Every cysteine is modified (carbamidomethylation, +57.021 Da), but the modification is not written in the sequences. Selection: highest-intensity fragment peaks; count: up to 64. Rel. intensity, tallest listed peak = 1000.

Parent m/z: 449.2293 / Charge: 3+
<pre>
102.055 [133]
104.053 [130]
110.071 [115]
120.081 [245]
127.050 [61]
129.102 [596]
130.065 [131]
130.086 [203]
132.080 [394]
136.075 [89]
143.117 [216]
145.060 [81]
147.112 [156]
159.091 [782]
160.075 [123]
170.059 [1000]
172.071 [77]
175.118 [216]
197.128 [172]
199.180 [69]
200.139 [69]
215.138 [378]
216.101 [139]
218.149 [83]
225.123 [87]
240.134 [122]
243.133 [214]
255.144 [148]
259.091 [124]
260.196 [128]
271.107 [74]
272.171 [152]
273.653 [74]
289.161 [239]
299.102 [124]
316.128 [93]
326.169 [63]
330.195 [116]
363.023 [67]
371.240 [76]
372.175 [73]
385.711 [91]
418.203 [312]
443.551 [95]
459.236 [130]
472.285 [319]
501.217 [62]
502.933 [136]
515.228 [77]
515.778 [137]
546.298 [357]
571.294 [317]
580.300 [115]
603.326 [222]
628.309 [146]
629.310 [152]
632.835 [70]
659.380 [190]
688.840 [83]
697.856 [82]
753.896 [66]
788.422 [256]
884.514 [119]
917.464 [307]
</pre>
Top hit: WEIEELKENR
P(correct): 99%
Other possibilities: none
Formula: C59H92N16O20 | Precursor error: -1.0 ppm | Explained intensity: 36% | Bonds covered: 9 of 9 | Protein's organism: Sus scrofa | Observed mass: 1344.666 Da
Peak assignments: [(102.055, "immonium E"), (159.091, "immonium W"), (175.118, "y1"), (273.653, "y4^2"), (289.161, "y2"), (316.128, "b2"), (330.195, "y5^2"), (372.175, "int. EIE"), (385.711, "y6-H2O^2"), (418.203, "y3"), (443.551, "precursor-NH3^3"), (459.236, "y7^2"), (501.217, "int. EIEE"), (515.778, "y8^2"), (546.298, "y4"), (571.294, "y9-H2O^2"), (580.300, "y9^2"), (659.380, "y5"), (788.422, "y6"), (917.464, "y7")]

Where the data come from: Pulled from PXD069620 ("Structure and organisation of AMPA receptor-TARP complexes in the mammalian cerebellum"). Species sampled: Sus scrofa domesticus. Experimental condition: material: cerebellar synaptosome AMPA receptor complexes; treatment: GluA4 nanobody (Nb74) pull-down. Proteolysis: trypsin. Fragmentation was carried out by HCD, with Q Exactive Plus as the instrument.